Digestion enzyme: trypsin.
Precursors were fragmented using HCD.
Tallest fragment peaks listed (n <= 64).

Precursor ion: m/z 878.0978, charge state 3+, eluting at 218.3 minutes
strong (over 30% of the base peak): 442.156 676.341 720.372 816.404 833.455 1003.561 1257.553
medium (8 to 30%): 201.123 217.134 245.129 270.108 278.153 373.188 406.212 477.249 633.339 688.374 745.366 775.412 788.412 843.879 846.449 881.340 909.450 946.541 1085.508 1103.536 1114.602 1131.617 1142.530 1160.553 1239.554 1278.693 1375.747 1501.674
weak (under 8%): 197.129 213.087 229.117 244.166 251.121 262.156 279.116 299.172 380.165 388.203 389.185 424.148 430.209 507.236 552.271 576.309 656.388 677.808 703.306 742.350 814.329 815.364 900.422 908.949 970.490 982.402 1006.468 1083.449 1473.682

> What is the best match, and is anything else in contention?
LRVSC[Carbamidomethyl]EAPGDGDPFQGLLSGVAQMK [secure]

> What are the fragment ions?
1257.553 b(12), 816.404 b(7), 1003.561 y(10), 720.372 y(7), 442.156 internal PGDGD, 833.455 y(8), 633.339 y(6), 373.188 b(6)²⁺, 745.366 b(6), 477.249 y(4), 1085.508 b(10), 201.123 internal LS, 217.134 internal PF-CO, 1375.747 y(13), 1131.617 y(11), 245.129 internal PF, 843.879 b(16)²⁺, 1114.602 y(11)-NH3, 946.541 y(9), 278.153 y(2), 788.412 a(7), 1501.674 b(14), 1239.554 b(12)-H2O, 688.374 y(13)²⁺, 909.450 y(18)²⁺+i, 270.108 internal PGD, 1142.530 b(11), 406.212 y(3), 1278.693 y(12), 389.185 y(3)-NH3, 900.422 b(17)²⁺, 299.172 internal QGL, 908.949 y(18)²⁺, 430.209 internal PFQG, 677.808 b(13)²⁺, 815.364 b(15)²⁺, 388.203 y(3)-H2O, 213.087 internal DP, 1473.682 a(14)